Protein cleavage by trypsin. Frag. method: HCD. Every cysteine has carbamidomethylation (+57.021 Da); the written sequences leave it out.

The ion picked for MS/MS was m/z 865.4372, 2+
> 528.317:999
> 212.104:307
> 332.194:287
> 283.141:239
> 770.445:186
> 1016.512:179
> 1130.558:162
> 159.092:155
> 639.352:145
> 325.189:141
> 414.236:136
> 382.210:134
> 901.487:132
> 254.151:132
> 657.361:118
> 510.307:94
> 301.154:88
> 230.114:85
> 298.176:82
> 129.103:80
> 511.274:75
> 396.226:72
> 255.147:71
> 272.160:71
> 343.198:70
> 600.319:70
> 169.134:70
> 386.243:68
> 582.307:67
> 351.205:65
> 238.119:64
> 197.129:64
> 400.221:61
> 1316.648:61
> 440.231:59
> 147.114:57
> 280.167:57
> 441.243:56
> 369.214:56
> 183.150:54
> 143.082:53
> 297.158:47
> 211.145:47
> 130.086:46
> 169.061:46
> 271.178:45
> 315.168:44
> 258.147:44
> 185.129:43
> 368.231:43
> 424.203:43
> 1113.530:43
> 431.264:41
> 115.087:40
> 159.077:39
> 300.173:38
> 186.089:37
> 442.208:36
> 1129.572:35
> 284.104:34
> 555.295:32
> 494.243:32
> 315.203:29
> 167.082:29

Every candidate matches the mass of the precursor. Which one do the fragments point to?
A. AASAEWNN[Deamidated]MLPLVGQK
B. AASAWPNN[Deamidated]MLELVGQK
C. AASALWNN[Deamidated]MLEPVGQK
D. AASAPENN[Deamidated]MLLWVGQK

It's C: AASALWNN[Deamidated]MLEPVGQK.

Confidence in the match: 98%
Peak annotations: 147.114 [y1] | 332.194 [y3] | 431.264 [y4] | 528.317 [y5] | 657.361 [y6] | 770.445 [y7] | 901.487 [y8] | 1016.512 [y9] | 1130.558 [y10] | 1316.648 [y11] | 143.082 [b2] | 230.114 [b3] | 301.154 [b4] | 414.236 [b5] | 600.319 [b6] | 129.103 [y1-H2O] | 130.086 [y1-NH3] | 258.147 [y2-NH3] | 315.168 [y3-NH3] | 639.352 [y6-H2O] | 1113.530 [y10-NH3] | 212.104 [b3-H2O] | 283.141 [b4-H2O] | 396.226 [b5-H2O] | 582.307 [b6-H2O] | 115.087 [a2] | 386.243 [a5] | 159.077 [AS internal] | 169.134 [PV-CO internal] | 185.129 [AL internal] | 186.089 [GQ internal] | 197.129 [PV internal] | 254.151 [PVG internal] | 272.160 [SAL internal] | 300.173 [LW internal] | 343.198 [ASAL internal] | 382.210 [PVGQ internal] | 159.092 [imm W]